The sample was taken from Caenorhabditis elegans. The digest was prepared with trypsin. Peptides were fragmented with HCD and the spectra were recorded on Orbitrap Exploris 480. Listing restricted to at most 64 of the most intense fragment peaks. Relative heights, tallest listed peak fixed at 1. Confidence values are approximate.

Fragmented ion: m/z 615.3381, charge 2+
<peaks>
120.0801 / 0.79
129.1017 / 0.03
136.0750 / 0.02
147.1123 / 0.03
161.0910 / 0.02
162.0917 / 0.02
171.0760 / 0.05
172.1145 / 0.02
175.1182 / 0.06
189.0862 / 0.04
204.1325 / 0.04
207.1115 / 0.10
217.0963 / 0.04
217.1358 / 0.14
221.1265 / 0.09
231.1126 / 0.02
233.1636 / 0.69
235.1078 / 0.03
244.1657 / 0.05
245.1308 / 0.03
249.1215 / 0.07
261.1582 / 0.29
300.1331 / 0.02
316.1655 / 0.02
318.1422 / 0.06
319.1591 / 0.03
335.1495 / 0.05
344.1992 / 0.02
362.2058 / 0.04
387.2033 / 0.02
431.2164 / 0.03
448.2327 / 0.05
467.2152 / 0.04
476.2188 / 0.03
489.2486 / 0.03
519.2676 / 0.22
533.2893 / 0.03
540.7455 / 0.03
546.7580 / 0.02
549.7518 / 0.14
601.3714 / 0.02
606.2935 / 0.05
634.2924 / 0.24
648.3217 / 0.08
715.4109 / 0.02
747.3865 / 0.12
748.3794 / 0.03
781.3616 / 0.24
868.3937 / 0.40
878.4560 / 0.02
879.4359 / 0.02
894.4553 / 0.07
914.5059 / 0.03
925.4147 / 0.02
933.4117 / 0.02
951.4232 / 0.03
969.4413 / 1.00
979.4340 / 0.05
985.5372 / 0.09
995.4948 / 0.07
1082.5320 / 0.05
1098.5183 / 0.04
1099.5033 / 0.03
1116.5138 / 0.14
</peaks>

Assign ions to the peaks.
y1 +K: 147.1123
y2 +P: 244.1657
y5 +PLF: 601.3714
y6 +N: 715.4109
y8 +AQ: 914.5059
y9 +A: 985.5372
b2 +ML: 245.1308
b3 +A: 316.1655
b4 +A: 387.2033
y1-H2O: 129.1017
a2: 217.1358
immonium F: 120.0801

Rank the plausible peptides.
MLAAQNPLFPK
Probability correct: 99%

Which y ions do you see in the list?
y1, y2, y5, y6, y8 and y9.

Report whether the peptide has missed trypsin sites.
There are none.